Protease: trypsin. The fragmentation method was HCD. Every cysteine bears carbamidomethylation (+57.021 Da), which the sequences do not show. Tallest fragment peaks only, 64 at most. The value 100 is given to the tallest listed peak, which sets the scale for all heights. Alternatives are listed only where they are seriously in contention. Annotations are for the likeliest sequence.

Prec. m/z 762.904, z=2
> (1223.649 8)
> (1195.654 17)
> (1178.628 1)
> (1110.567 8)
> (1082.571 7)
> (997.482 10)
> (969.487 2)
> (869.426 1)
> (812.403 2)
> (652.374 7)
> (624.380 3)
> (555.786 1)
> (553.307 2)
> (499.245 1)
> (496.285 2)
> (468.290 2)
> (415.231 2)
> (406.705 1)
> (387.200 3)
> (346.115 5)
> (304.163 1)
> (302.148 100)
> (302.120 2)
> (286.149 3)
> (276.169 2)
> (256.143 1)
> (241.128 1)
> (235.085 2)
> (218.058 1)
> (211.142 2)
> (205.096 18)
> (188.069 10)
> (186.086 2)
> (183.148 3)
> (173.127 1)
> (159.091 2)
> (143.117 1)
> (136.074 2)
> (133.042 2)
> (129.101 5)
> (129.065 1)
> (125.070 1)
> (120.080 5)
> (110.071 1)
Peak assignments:
y1 +W: 205.096
y2 +P: 302.148
y3 +I: 415.231
b2 +RE: 286.149
b4 +PI: 496.285
b5 +G: 553.307
b6 +V: 652.374
b7 +C: 812.403
b7++: 406.705
b8 +G: 869.426
b9 +Q: 997.482
b9++: 499.245
b10 +I: 1110.567
b10++: 555.786
b11 +I: 1223.649
a4: 468.290
a6: 624.380
a9: 969.487
a10: 1082.571
a11: 1195.654
int. PI-CO: 183.148
int. GQ: 186.086
int. PI: 211.142
int. CG: 218.058
int. CGQ: 346.115
imm. C(cam): 133.042
imm. W: 159.091
Hits: {"REPIGVCGQIIPW": 0.99}
PTMs: only the fixed ones
Cleavages seen: 10 of 12
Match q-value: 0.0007
Neutral mass: 1523.793 Da
Residues whose order the peaks leave open: R1-E2, P3-I4